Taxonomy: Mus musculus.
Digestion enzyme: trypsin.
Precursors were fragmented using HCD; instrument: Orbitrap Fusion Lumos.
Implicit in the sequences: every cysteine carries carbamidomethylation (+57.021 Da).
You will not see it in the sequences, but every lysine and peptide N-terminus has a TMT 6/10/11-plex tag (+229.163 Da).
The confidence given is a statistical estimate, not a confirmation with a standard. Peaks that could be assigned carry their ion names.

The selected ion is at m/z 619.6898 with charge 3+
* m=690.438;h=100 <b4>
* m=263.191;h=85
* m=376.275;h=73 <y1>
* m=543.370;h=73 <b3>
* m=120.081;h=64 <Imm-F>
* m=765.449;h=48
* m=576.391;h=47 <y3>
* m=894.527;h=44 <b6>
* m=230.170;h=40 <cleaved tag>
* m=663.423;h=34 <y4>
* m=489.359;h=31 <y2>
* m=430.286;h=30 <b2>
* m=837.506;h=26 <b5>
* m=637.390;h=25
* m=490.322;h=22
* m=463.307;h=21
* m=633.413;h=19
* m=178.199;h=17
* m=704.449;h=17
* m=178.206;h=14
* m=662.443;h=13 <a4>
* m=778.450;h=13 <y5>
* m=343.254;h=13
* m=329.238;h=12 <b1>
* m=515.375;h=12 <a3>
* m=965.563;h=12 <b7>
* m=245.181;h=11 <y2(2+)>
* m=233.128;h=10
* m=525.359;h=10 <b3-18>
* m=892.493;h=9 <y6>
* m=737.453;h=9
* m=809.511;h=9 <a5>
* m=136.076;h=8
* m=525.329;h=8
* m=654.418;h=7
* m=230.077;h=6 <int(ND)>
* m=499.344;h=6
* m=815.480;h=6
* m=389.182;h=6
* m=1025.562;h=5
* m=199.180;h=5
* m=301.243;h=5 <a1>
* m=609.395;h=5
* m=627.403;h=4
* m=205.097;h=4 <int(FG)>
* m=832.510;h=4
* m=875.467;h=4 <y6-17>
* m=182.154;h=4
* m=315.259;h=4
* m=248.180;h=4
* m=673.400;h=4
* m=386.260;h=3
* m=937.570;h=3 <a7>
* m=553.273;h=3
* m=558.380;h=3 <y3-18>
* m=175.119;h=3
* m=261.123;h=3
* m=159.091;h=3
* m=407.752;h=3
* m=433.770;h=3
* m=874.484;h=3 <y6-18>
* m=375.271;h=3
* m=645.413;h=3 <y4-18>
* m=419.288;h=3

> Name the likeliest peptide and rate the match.
VTIFFGANDSSLK
Probability: 99%

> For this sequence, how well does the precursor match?
Theory gives m/z 619.6889; the error is then +1.4 ppm.

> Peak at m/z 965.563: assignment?
You are looking at b7 at m/z 965.563, which corresponds to the first 7 residues (VTIFFGA), charge 1+.

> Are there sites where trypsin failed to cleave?
There are none.